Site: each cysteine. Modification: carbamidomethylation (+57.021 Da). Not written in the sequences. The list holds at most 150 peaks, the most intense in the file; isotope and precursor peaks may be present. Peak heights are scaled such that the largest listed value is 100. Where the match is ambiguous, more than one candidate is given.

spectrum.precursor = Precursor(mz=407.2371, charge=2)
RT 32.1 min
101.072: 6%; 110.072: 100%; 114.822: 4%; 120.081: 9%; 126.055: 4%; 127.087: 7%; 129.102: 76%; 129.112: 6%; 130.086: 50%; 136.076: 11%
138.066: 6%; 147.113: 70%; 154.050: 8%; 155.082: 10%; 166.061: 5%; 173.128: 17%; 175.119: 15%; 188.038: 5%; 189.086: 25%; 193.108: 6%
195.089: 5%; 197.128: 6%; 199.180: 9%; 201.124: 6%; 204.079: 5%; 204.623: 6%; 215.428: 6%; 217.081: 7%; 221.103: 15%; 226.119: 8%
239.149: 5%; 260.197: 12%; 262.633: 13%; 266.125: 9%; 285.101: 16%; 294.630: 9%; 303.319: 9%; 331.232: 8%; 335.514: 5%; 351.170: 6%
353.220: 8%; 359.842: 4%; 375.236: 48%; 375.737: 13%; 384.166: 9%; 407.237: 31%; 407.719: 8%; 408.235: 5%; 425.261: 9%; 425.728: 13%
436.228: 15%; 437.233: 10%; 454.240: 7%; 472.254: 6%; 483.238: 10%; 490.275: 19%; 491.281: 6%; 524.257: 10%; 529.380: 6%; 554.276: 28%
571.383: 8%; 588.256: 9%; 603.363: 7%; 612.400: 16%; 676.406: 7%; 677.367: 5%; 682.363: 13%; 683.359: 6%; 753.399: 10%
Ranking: {"HM[Oxidation]VVALK": 0.99}
PTMs: oxidation on M2 | Elemental formula: C36H64N10O9S | Calculated mass: 812.4578 Da | Mass error: +2.2 ppm | Matched intensity: 55% | Organism: Candida albicans | Order not shown by the fragments: none
Fragment matches: 110.07 is Imm-H; 129.10 is y1-H2O; 147.11 is y1; 130.09 is y1-NH3; 375.24 is p-CH4SO²⁺; 407.24 is p²⁺; 554.28 is b5; 490.28 is b5-CH4SO; 285.10 is b2; 221.10 is b2-CH4SO; 375.74 is p-CH4SO²⁺+i; 260.20 is y2; 483.24 is b4; 384.17 is b3; 331.23 is y3; 676.41 is y6; 603.36 is b6-CH4SO; 491.28 is b5-CH4SO+i

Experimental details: Protease: trypsin. The fragments were produced by HCD.